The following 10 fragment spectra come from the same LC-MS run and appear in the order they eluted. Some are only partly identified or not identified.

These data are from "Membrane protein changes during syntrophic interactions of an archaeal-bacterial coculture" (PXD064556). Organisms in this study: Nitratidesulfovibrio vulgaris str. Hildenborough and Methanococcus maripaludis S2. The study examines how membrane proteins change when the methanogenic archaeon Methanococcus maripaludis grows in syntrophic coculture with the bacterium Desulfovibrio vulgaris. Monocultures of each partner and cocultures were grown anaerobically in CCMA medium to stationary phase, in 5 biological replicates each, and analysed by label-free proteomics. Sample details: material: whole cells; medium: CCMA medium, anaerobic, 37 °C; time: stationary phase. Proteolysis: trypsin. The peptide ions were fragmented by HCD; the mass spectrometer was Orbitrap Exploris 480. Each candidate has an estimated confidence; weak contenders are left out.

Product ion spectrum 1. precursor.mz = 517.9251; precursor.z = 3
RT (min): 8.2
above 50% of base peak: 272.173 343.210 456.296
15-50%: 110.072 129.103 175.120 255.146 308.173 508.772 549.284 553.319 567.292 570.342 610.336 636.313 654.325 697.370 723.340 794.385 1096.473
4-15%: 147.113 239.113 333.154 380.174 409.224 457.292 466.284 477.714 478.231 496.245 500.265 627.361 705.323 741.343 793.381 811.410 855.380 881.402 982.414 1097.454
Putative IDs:
1. VAHTSASSNSGN(-17.03)LAPR, probability 60%
2. VAHTSASSN(-17.03)SGNLAPR, probability 5%
Peak identities (top candidate):
- imm H, 110.072
- y1, 175.120
- internal-HT, 239.113
- y2-NH3, 255.146
- y2, 272.173
- b3, 308.173
- y3, 343.210
- b4, 409.224
- y4, 456.296
- b6-H2O, 549.284
- b6, 567.292
- y6, 610.336
- b7-H2O, 636.313
- b7, 654.325
- y7, 697.370
- b8-H2O, 723.340
- y8-NH3, 794.385
- y8, 811.410
- b12, 1096.473

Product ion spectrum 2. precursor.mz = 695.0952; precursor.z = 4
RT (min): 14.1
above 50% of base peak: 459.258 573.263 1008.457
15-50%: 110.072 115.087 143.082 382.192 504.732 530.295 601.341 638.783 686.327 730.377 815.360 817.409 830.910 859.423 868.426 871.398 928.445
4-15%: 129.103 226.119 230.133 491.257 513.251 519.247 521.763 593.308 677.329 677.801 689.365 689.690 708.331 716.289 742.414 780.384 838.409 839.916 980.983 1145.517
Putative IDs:
1. AAATLHASDIRH(+15.99)ESTTGPQSEAAPGTGK, probability 30%
Peak identities:
- imm H, 110.072
- a2, 115.087
- y1-H2O, 129.103
- b2, 143.082
- internal-PQ, 226.119
- y5++, 230.133
- y5, 459.258
- y11-NH3++, 513.251
- y11++, 521.763
- y6, 530.295
- y15-NH3++, 686.327
- y8, 730.377
- b15-H2O++, 780.384
- y9, 817.409
- b16-H2O++, 830.910
- b9, 838.409
- b16++, 839.916
- b17-H2O++, 859.423
- b17++, 868.426
- y10-NH3, 928.445
- b19++, 980.983

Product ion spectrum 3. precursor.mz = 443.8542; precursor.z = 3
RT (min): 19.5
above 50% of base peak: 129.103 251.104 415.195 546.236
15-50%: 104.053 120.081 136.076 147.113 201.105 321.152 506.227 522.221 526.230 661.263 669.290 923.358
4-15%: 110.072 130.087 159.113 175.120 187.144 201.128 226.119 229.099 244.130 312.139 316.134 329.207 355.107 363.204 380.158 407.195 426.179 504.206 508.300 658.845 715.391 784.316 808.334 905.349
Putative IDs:
1. DYKDFDMNGN(-17.03)K, probability 55%
2. DYKDFDMN(-17.03)GNK, probability 15%
Peak identities (top candidate):
- imm M, 104.053
- imm F, 120.081
- y1-H2O, 129.103
- y1-NH3, 130.087
- imm Y, 136.076
- y1, 147.113
- y2-H2O, 226.119
- y2, 244.130
- a2, 251.104
- b3, 407.195
- y4, 415.195
- b4-H2O, 504.206
- internal-KDFD, 506.227
- b4, 522.221
- y9++, 526.230
- y5, 546.236
- y6, 661.263
- b5, 669.290
- b6, 784.316
- y7, 808.334
- y8-H2O, 905.349
- y8, 923.358

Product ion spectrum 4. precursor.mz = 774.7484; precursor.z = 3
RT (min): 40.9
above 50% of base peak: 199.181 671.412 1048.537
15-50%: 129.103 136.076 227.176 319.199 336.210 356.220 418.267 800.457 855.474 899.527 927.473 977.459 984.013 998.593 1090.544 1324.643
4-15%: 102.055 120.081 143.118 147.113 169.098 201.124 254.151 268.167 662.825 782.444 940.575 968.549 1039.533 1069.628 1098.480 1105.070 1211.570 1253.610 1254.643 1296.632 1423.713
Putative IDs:
1. IIEINEQDLYAVVEPGVVTAK + a sodium ion in place of a proton (+21.982 Da) (site open), probability 90%
Peak identities:
- imm E, 102.055
- y1-H2O, 129.103
- imm Y, 136.076
- y1, 147.113
- a2, 199.181
- y2-NH3, 201.124
- b2, 227.176
- internal-PGV, 254.151
- y3, 319.199
- y7++, 336.210
- b3, 356.220
- y4, 418.267
- y7, 671.412
- y8-H2O, 782.444
- y8, 800.457
- y9, 899.527
- y17++, 927.473
- b8, 977.459
- y18++, 984.013
- y10, 998.593
- y19-H2O++, 1039.533
- y19++, 1048.537
- y11, 1069.628
- b9, 1090.544
- y20++, 1105.070
- b10, 1253.610
- b11, 1324.643
- b12, 1423.713

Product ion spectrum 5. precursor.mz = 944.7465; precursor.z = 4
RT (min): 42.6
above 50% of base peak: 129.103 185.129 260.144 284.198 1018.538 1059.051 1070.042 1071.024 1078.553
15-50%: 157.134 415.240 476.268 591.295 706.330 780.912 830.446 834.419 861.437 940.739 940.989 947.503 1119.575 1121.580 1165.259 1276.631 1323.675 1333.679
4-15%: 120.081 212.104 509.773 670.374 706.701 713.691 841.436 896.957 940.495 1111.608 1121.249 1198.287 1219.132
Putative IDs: unknown

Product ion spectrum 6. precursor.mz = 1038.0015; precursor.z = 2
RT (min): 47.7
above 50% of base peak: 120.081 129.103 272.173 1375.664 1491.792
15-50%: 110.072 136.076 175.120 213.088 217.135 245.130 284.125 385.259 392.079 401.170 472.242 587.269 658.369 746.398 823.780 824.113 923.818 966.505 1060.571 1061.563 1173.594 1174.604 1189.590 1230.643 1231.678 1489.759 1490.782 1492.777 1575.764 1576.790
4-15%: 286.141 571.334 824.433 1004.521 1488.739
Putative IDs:
1. GLDDVSIWSQNW(+15.99)SWIPR, probability 60%
2. GLDDVSIW(+15.99)SQNWSWIPR, probability 10%
Peak identities (top candidate):
- y1, 175.120
- y2, 272.173
- b3, 286.141
- y3, 385.259
- b4, 401.170
- y4, 571.334
- b6, 587.269
- y5, 658.369
- y9, 1189.590
- y10, 1375.664
- y11, 1488.739
- y12, 1575.764

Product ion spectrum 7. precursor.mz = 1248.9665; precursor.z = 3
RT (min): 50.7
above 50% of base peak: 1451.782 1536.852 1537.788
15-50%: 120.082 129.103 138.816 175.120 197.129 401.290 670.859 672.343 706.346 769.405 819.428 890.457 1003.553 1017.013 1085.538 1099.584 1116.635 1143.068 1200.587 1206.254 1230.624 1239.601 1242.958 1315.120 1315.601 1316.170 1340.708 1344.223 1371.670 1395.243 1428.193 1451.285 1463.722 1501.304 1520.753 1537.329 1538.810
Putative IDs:
1. GVVDVMADKALMFGEN(+0.98)GAVTEAPVPDDLAEEVAILR selected as M+2, probability 55%
Peak identities:
- imm F, 120.082
- a2, 129.103
- y1, 175.120
- y3, 401.290
- y12++, 670.859
- b7, 672.343
- b11, 1099.584
- b12, 1230.624
- y12, 1340.708
- y14, 1536.852

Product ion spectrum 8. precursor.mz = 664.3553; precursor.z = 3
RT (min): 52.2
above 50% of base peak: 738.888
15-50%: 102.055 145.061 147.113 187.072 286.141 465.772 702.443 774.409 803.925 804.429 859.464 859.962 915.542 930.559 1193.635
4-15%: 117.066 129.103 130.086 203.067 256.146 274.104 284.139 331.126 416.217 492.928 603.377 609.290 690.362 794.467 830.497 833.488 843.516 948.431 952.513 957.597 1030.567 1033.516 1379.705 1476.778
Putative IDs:
1. GDLVPDDITIPMVLETLK, carrying a sodium ion in place of a proton (+21.982 Da) at an undetermined site, probability 40%
Peak identities:
- imm E, 102.055
- y1-H2O, 129.103
- y1-NH3, 130.086
- a2, 145.061
- y1, 147.113
- b3, 286.141
- y8++, 465.772
- y5, 603.377
- y6, 702.443
- y14++, 803.925
- y14++ M+1, 804.429
- y7, 833.488
- b9, 948.431

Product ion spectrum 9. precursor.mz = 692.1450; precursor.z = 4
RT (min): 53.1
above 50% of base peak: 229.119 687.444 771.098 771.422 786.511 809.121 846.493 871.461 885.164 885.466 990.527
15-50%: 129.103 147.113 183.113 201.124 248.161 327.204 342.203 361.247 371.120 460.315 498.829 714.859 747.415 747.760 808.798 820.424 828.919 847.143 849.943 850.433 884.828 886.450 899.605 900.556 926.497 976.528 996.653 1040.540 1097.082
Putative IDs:
1. LDILALVLEDKPEPNAPLVNIVLTK plus a calcium ion in place of two protons (+37.947 Da), site not determined, probability 90%
Peak identities:
- y1-H2O, 129.103
- y1, 147.113
- a2, 201.124
- b2, 229.119
- y2, 248.161
- internal-LVN, 327.204
- b3, 342.203
- y3, 361.247
- y4, 460.315
- y9++, 498.829
- y6, 687.444
- y20+++, 747.415
- y21+++, 771.098
- y7, 786.511
- y22+++, 808.798
- y23+++, 846.493
- b15++, 849.943
- y24+++, 884.828
- y24+++ M+1, 885.164
- b16++, 885.466
- y8, 899.605
- b18++, 990.527
- y9, 996.653
- b20++, 1097.082

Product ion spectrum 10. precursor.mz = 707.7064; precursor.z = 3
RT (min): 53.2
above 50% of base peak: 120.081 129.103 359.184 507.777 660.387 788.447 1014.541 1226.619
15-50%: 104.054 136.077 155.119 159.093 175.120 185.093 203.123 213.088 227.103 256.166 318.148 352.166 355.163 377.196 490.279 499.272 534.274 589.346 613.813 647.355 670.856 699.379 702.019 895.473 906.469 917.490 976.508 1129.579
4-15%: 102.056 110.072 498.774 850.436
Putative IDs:
1. VMSLGFFLPDPEQAVIW(+15.99)R, probability 90%
Peak identities:
- imm E, 102.056
- imm M, 104.054
- imm F, 120.081
- imm W, 159.093
- y1, 175.120
- internal-PD-CO, 185.093
- a2, 203.123
- internal-PD, 213.088
- internal-PE, 227.103
- b3, 318.148
- internal-GFF, 352.166
- internal-PEQ, 355.163
- y2-H2O, 359.184
- y2, 377.196
- y3, 490.279
- y8-H2O++, 498.774
- y8-H2O++ M+1, 499.272
- y8++, 507.777
- y4, 589.346
- y10++, 613.813
- y5, 660.387
- precursor-NH3+++, 702.019
- y6, 788.447
- b8, 895.473
- y7, 917.490
- y8, 1014.541
- y9, 1129.579
- y10, 1226.619